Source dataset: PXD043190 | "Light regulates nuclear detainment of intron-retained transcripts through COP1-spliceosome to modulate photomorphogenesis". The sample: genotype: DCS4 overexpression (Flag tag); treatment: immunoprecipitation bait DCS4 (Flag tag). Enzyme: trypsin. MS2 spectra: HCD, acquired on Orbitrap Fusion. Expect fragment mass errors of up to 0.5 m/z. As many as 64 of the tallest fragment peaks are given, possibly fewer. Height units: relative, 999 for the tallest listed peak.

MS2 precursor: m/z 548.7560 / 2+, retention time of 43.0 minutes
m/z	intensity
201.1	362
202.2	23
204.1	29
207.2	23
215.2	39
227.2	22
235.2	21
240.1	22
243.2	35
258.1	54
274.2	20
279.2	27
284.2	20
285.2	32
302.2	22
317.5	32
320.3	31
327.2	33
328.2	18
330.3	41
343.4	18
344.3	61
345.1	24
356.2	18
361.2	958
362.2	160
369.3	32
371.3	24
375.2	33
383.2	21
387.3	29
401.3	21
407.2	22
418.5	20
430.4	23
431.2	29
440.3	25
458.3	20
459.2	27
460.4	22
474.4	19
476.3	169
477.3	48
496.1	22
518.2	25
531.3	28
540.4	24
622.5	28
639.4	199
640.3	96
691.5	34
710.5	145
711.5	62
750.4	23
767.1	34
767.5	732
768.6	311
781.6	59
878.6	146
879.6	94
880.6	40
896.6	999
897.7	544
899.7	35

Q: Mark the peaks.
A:
| m/z | ion |
|---|---|
| 361.2 | y2+ |
| 476.3 | y3+ |
| 639.4 | y4+ |
| 710.5 | y5+ |
| 767.5 | y6+ |
| 896.6 | y7+ |
| 201.1 | b2+ |
| 330.3 | b3+ |
| 387.3 | b4+ |
| 343.4 | y2-H2O+ |
| 344.3 | y2-NH3+ |
| 459.2 | y3-NH3+ |
| 750.4 | y6-NH3+ |
| 878.6 | y7-H2O+ |
| 369.3 | b4-H2O+ |
| 440.3 | b5-H2O+ |
| 302.2 | a3+ |
| 362.2 | y2+ M+1 |
| 477.3 | y3+ M+1 |
| 640.3 | y4+ M+1 |
| 711.5 | y5+ M+1 |
| 768.6 | y6+ M+1 |
| 879.6 | y7-H2O+ M+1 |
| 897.7 | y7+ M+1 |

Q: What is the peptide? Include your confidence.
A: SLEGAYDWR 0.99

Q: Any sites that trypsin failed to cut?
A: No missed cleavages.

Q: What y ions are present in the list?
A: y2, y3, y4, y5, y6 and y7.

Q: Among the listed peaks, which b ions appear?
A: b2, b3 and b4.

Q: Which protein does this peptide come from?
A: ATP-dependent RNA helicase DEAH11, chloroplastic (At4g01020, P0CE10), residues 278 to 286 (not unique: other genes encoding it, 2).